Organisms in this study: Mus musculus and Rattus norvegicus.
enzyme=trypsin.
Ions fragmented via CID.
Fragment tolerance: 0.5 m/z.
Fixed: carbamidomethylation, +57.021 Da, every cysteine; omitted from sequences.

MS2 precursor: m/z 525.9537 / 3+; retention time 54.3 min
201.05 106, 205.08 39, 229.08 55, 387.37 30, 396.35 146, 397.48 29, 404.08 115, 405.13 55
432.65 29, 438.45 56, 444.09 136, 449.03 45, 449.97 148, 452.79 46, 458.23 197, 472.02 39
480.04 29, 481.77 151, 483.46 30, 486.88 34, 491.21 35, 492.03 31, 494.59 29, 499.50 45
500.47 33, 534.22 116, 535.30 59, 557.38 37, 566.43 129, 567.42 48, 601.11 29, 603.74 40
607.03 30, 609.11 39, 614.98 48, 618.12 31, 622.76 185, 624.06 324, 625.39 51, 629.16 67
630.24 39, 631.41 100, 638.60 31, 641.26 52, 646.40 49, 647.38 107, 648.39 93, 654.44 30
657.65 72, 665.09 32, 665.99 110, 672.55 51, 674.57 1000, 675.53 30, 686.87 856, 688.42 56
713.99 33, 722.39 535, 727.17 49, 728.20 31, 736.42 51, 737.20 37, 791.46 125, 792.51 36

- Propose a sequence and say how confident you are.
  DLTNNNIPHLLSPK (near certain, 99%)

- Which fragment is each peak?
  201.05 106 [a2], 205.08 39 [?], 229.08 55 [b2], 387.37 30 [?], 396.35 146 [y7++], 397.48 29 [?], 404.08 115 [?], 405.13 55 [?]
432.65 29 [?], 438.45 56 [?], 444.09 136 [b4 or y4], 449.03 45 [?], 449.97 148 [y12+++], 452.79 46 [?], 458.23 197 [?], 472.02 39 [?]
480.04 29 [?], 481.77 151 [?], 483.46 30 [?], 486.88 34 [?], 491.21 35 [?], 492.03 31 [?], 494.59 29 [?], 499.50 45 [?]
500.47 33 [?], 534.22 116 [?], 535.30 59 [?], 557.38 37 [y5], 566.43 129 [?], 567.42 48 [?], 601.11 29 [?], 603.74 40 [?]
607.03 30 [?], 609.11 39 [?], 614.98 48 [?], 618.12 31 [?], 622.76 185 [?], 624.06 324 [y11++], 625.39 51 [?], 629.16 67 [?]
630.24 39 [?], 631.41 100 [?], 638.60 31 [?], 641.26 52 [?], 646.40 49 [?], 647.38 107 [?], 648.39 93 [?], 654.44 30 [?]
657.65 72 [?], 665.09 32 [?], 665.99 110 [?], 672.55 51 [?], 674.57 1000 [y12++], 675.53 30 [?], 686.87 856 [?], 688.42 56 [?]
713.99 33 [?], 722.39 535 [?], 727.17 49 [?], 728.20 31 [?], 736.42 51 [?], 737.20 37 [?], 791.46 125 [y7], 792.51 36 [y7 isotope]